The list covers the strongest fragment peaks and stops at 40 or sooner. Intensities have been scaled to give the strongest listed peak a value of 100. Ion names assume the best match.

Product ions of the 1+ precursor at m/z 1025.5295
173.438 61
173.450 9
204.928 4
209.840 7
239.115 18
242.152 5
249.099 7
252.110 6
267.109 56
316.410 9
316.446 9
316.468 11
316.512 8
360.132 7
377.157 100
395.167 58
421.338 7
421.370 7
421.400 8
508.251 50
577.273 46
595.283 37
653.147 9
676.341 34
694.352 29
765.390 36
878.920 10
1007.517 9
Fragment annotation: 267.109: b2 +HE, 395.167: b3 +Q, 508.251: b4 +L, 595.283: b5 +S, 694.352: b6 +V, 765.390: b7 +A, 577.273: b5-H2O, 676.341: b6-H2O, 239.115: a2, 1007.517: precursor-H2O, 242.152: internal QL
Putative peptide: HEQLSVAEI
Certainty: 0.99
Modified residues: none
Elemental formula: C44H72N12O16
Calculated mass: 1024.5189 Da
Precursor mass error: +3.2 ppm
Intensity explained: 57%
Backbone bonds with an ion: 6 of 8
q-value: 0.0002
Residues the ladder does not order: H1-E2, E8-I9

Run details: Biological source: Homo sapiens. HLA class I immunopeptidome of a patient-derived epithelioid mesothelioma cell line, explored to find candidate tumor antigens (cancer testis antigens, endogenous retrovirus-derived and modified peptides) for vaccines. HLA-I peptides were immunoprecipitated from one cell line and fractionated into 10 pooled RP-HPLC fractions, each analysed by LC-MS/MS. No protease was added before measurement. Instrument of acquisition: Orbitrap Fusion.